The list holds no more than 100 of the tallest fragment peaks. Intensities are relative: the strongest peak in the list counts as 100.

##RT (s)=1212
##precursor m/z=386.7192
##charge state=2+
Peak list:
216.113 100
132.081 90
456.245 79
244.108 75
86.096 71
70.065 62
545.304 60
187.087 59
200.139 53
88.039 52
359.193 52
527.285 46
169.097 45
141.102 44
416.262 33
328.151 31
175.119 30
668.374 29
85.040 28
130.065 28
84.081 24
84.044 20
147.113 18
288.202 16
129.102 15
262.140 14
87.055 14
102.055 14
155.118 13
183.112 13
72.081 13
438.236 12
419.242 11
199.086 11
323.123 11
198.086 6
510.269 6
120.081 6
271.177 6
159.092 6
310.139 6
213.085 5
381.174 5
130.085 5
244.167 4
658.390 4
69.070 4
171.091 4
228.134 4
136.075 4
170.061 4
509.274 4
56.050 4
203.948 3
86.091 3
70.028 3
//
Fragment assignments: -
Best hit: no reliable match
Neutral mass: 771.424 Da

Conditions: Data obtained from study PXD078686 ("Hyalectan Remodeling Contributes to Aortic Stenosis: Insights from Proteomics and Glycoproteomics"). The sample was taken from Homo sapiens. The sample: material: aortic valve leaflet; extract: 4 M guanidine hydrochloride extract (core matrisome), deglycosylated. Enzymatic digestion was performed using trypsin. Which instrument and fragmentation? Q Exactive HF and HCD.